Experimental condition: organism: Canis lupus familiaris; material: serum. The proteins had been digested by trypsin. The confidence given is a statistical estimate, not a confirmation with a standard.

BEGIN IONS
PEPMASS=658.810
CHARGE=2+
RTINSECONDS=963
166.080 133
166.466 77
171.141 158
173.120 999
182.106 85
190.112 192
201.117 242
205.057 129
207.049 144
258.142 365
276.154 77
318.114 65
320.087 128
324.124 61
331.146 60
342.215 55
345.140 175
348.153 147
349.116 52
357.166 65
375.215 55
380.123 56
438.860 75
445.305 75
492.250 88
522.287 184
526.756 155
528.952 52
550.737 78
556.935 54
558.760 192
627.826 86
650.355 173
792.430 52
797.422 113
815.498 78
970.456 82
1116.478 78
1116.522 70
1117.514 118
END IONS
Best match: TVM(+15.99)GDFGAFVEK
Match confidence: 0.99
PTMs: oxidation on M3
Bond coverage: 6 of 11
Observed mass: 1315.605 Da
Peak labels:
276.154  y2+
522.287  y4+
650.355  y6+
797.422  y7+
1116.522  y10+
558.760  y10++
348.153  b3+
258.142  y2-H2O+
526.756  y10-CH4SO++